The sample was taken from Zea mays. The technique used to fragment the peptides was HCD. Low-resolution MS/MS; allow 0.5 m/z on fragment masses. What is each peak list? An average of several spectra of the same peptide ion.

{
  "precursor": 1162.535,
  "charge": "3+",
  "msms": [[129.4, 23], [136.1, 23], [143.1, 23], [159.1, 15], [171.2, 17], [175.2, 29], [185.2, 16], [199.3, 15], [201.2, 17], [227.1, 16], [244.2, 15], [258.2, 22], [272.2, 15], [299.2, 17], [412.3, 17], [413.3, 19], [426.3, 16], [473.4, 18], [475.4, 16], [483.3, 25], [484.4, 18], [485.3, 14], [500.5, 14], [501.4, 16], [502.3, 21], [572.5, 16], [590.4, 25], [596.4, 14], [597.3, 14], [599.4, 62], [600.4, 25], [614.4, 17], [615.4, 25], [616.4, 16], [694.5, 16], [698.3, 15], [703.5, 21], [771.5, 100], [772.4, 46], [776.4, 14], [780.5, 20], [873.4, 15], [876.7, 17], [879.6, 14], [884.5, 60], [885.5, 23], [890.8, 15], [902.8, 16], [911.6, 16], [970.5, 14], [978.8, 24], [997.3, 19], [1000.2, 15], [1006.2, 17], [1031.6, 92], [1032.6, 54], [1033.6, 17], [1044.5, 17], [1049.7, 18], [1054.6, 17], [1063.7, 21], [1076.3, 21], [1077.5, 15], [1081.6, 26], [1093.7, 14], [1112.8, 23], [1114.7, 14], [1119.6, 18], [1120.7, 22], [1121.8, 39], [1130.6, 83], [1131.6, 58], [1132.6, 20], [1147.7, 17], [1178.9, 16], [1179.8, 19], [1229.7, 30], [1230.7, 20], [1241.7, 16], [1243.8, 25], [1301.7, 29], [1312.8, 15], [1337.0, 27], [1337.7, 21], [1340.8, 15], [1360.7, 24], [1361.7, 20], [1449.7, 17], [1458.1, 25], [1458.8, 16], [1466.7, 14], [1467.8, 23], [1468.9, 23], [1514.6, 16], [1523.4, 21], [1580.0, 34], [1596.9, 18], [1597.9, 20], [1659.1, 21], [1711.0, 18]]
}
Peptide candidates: {"AVSANENQADEDRPELAEADMVVFLGDFNYR": 0.98}
Mods: none
Elemental formula: C149H225N41O54S
Theoretical neutral mass: 3484.5841 Da
Share of listed intensity explained: 45%
Cleavages seen: 16 of 30
Explained peaks: 136.1 (Imm-Y), 143.1 (a2), 171.2 (b2), 175.2 (y1), 258.2 (b3), 426.3 (b5-NH3), 572.5 (b6), 599.4 (y4), 600.4 (y4 13C), 615.4 (y10^2), 771.5 (y6), 772.4 (y6 13C), 884.5 (y7), 970.5 (b18^2), 1006.2 (b19^2), 1031.6 (y8), 1032.6 (y8 13C), 1054.6 (b20-H2O^2), 1063.7 (b20^2), 1121.8 (y19^2), 1130.6 (y9), 1131.6 (y9 13C), 1229.7 (y10), 1230.7 (y10 13C), 1243.8 (y21^2), 1337.0 (y23^2), 1360.7 (y11), 1361.7 (y11 13C), 1458.1 (y25^2), 1458.8 (y12-NH3)